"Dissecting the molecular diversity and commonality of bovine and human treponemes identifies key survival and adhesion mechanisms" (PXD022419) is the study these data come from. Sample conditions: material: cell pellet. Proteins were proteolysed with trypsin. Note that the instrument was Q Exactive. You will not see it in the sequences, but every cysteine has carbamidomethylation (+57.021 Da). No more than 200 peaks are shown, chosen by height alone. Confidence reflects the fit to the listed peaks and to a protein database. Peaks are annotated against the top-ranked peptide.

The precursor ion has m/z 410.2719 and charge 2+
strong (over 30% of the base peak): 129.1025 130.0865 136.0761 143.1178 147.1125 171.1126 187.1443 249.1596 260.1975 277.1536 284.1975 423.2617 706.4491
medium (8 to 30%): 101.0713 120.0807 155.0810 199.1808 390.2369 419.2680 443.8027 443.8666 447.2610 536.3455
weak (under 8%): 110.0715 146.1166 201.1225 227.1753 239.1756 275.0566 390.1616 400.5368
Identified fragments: 147.1125: y1 +K; 260.1975: y2 +L; 423.2617: y3 +Y; 536.3455: y4 +I; 706.4491: y6 +GI; 171.1126: b2 +IG; 284.1975: b3 +I; 129.1025: y1-H2O; 130.0865: y1-NH3; 143.1178: a2; 199.1808: internal-II-CO; 227.1753: internal-II; 249.1596: internal-IY-CO; 277.1536: internal-IY; 390.2369: internal-IIY; 447.2610: internal-GIIY; 136.0761: imm. Y
Sequence: IGIIYLK
Est. probability: 98%
PTMs: none; Bond coverage: 6 of 6; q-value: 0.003; Precursor neutral mass: 818.529 Da; Residues whose order the peaks leave open: none